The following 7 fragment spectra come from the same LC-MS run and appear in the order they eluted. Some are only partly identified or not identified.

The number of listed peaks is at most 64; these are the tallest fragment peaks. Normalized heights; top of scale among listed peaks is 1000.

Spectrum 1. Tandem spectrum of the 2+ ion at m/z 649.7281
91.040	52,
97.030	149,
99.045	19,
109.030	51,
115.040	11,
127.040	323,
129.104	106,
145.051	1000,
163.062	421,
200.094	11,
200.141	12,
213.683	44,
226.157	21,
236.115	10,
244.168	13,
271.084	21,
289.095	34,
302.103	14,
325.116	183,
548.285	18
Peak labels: no assignments
First choice: no confident match

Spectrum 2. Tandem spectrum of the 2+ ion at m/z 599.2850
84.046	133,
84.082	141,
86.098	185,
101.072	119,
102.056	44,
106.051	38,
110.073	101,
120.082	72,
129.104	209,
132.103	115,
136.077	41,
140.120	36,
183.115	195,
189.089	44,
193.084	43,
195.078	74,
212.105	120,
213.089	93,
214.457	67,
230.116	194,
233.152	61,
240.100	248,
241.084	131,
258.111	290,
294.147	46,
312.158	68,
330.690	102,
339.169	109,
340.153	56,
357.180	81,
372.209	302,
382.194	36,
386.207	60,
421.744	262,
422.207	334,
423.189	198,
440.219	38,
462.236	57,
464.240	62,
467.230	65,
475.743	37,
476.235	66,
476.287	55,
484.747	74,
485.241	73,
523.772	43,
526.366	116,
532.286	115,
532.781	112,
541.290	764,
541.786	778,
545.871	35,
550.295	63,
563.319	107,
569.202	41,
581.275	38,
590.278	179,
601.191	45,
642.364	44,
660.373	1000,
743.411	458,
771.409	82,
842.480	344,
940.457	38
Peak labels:
132.103 → y1 +L
233.152 → y2 +T
940.457 → y8
258.111 → b2 +QE
357.180 → b3 +V
485.241 → b4 +Q
240.100 → b2-H2O
241.084 → b2-NH3
339.169 → b3-H2O
340.153 → b3-NH3
467.230 → b4-H2O
101.072 → a1
230.116 → a2
590.278 → precursor-H2O++
84.046 → imm(E-H2O)
86.098 → imm(L/I)
102.056 → imm(E)
120.082 → imm(F)
First choice: QEVQAM(ox)FDTL
Certainty: very likely, 85%
Molecular formula: C51H80N12O19S; Matched intensity: 23%; Source protein: Protein FAM98B (FAM98B, Q52LJ0)

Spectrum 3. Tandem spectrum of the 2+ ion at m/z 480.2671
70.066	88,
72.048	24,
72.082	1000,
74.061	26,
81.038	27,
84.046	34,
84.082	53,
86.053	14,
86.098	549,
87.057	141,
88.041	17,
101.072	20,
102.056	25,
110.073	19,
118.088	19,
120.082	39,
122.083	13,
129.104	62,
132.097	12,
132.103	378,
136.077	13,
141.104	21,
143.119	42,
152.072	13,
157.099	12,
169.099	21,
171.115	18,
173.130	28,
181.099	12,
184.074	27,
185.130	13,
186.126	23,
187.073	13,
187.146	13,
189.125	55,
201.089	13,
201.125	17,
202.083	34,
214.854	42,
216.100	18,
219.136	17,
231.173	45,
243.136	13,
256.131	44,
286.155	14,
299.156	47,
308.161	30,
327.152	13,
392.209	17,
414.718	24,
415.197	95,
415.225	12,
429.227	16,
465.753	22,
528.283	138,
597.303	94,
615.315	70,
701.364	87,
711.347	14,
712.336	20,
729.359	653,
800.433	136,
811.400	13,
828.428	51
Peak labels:
132.103 → y1 +L
231.173 → y2 +V
286.155 → b2 +RE
415.197 → b3 +E
528.283 → b4 +L
615.315 → b5 +S
308.161 → b5++
729.359 → b6 +N
828.428 → b7 +V
414.718 → b7++
415.225 → y4-NH3
256.131 → b4-NH3++
597.303 → b5-H2O
299.156 → b5-H2O++
711.347 → b6-H2O
712.336 → b6-NH3
811.400 → b7-NH3
701.364 → a6
800.433 → a7
173.130 → int. LS-CO
184.074 → int. SN-H2O
201.125 → int. LS
202.083 → int. SN
243.136 → int. EL
72.082 → imm(V)
84.046 → imm(E-H2O)
86.098 → imm(L/I)
87.057 → imm(N)
102.056 → imm(E)
First choice: REELSNVL
Certainty: very likely, 90%
Molecular formula: C40H70N12O15; Matched intensity: 82%; Source protein: Large ribosomal subunit protein eL36 (RPL36, Q9Y3U8)

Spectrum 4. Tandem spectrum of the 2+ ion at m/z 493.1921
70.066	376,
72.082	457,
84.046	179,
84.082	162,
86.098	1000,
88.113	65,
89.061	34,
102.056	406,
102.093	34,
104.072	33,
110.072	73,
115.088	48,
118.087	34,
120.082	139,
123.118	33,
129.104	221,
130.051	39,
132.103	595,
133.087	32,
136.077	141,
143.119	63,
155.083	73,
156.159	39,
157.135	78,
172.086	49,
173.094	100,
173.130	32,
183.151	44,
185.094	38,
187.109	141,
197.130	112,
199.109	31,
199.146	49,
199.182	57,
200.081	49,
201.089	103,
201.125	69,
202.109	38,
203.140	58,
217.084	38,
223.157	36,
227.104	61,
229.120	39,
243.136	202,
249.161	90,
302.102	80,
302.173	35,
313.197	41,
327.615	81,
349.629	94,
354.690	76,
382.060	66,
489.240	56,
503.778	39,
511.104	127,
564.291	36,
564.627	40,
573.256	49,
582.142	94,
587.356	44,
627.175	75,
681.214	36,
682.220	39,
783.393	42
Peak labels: no assignments
First choice: unknown

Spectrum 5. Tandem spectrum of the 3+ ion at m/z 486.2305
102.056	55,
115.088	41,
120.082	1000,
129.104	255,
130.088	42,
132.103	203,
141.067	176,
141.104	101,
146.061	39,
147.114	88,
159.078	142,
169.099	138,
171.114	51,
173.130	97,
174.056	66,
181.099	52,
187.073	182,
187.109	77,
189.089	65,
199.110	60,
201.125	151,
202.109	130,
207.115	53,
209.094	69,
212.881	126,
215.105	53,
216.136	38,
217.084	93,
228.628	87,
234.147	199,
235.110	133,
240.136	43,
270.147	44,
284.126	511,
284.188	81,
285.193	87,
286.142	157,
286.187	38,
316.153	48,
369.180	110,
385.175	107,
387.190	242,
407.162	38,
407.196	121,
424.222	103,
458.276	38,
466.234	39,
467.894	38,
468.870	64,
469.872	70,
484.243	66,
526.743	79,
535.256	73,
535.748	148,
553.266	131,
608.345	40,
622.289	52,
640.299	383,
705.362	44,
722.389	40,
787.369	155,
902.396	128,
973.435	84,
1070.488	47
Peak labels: no assignments
First choice: no confident match

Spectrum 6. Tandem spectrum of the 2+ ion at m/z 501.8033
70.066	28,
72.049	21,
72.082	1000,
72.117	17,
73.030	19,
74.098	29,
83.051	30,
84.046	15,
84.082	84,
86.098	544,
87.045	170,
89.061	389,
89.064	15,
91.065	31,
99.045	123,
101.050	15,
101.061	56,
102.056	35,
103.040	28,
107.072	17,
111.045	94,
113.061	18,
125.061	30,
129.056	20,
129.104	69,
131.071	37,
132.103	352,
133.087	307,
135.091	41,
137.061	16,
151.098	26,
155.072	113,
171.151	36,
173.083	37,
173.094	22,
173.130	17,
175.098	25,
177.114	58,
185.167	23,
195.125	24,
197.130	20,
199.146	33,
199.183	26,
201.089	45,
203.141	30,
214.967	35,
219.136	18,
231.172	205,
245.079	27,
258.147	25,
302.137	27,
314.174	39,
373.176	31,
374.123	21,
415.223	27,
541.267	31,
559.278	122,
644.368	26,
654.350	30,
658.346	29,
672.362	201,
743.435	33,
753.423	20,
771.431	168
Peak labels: no assignments
First choice: unassigned

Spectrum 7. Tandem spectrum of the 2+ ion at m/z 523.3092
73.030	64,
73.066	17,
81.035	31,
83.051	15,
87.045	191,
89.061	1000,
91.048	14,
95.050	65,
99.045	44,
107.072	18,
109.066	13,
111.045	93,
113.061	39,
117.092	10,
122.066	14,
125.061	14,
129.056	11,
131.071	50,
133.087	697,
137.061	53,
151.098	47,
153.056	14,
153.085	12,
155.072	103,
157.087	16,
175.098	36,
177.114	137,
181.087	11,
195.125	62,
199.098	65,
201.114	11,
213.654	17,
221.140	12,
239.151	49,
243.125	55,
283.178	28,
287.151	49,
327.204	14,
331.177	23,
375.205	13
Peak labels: no assignments
First choice: unidentified

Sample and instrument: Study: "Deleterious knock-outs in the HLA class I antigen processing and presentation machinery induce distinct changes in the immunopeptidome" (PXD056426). The sample was taken from Homo sapiens. Conditions of this sample: strain: HAP1; material: cultured cells; extract: HLA class I immunopeptides (W6/32 immunoprecipitation). Measurement was carried out with no protease digestion. Acquired on Q Exactive HF with HCD.